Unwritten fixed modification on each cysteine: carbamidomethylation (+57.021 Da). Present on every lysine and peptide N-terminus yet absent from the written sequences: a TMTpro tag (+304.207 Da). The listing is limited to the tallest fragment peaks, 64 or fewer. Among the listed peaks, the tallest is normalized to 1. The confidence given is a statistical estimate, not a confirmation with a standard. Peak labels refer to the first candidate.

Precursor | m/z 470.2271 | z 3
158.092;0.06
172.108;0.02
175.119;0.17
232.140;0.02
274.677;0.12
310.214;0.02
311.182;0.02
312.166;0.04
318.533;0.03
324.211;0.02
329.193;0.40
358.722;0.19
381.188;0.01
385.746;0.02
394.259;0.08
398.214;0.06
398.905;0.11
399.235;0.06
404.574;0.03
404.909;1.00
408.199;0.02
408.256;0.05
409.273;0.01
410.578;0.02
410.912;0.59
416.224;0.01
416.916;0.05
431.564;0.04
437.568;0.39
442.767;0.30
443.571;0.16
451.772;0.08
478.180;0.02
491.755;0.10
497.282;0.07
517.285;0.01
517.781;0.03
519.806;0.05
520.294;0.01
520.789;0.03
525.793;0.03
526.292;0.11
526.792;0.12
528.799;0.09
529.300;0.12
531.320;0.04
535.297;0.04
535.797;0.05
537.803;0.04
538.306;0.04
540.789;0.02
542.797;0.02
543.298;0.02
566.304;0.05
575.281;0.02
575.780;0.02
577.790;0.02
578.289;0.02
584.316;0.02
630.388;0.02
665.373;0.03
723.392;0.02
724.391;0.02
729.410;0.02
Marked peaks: y1 175.12, y2 232.14, y3 329.19, b2++ 274.68, b3++ 324.21, y1-NH3 158.09, y3-H2O 311.18, y3-NH3 312.17, y4-H3PO4 398.21, y4-H2O 478.18, y5-H3PO4 497.28, b2-NH3 531.32, b3-NH3 630.39, b4-H3PO4++ 358.72, b5-H3PO4++ 408.26, b6-H3PO4++ 491.76, prec-H3PO4+++ 437.57
Peptide call: SRVS[Phospho]VS[Phospho]PGR
P(correct): 0.99
PTMs: phosphorylation on S4 and phosphorylation on S6
Molecular formula: C46[13C]7H96N16[15N]2O22P2
Calculated mass: 1407.6597 Da
Precursor mass error: -0.2 ppm
Intensity explained: 32%
Bonds covered: 5 of 8
Source protein: Serine/arginine repetitive matrix protein 1 (SRRM1, Q8IYB3)
Measured neutral mass: 1407.659 Da
Order taken from the database: S1-R2, S4-S6

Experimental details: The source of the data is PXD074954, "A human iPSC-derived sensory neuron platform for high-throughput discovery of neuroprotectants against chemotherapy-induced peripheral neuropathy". The biological source of the sample is Homo sapiens. Sample details: run type: fraction series; extract: Fe-NTA phosphopeptide enrichment; fraction: 7. The protease used was trypsin. The spectra come from Orbitrap Ascend, and fragmentation was by HCD.